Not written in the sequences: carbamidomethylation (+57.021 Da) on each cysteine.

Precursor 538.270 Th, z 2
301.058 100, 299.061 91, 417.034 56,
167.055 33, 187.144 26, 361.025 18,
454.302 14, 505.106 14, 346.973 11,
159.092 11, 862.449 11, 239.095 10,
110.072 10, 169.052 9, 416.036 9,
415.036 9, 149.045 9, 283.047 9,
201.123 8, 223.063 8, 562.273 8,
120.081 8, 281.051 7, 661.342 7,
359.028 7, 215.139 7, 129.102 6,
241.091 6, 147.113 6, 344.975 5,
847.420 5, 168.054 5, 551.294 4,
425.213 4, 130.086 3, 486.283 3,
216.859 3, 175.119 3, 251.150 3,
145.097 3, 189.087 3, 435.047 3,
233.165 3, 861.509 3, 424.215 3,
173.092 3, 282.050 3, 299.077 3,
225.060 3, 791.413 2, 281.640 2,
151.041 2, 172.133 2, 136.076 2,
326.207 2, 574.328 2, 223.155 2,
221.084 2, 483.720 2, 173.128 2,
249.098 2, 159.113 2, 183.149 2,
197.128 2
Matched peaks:
y1 175.119
y3 425.213
y4 562.273
y4++ 281.640
y5 661.342
y6 847.420
y6++ 424.215
a2 201.123
H immonium 110.072
Y immonium 136.076
W immonium 159.092
Proposed peptide: DIWVHSYR
Probability: 90%
Also possible: none in contention
Mods: none
Chemical formula: C50H70N14O13
Bond coverage: 5 of 7
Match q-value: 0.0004
Protein match: Vacuolar protein sorting-associated protein 26 (A0A0F7SRB9)
Organism: Phaffia rhodozyma

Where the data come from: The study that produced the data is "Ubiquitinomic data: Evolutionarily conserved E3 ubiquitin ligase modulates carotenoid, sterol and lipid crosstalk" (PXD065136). The specimen is from Phaffia rhodozyma. Experimental condition: strain: CBS 6938; material: cells; time: 12 h culture; extract: K-ε-GG ubiquitin remnant peptide enrichment. Peptides were produced with trypsin as the protease. Measured on Q Exactive HF-X (HCD).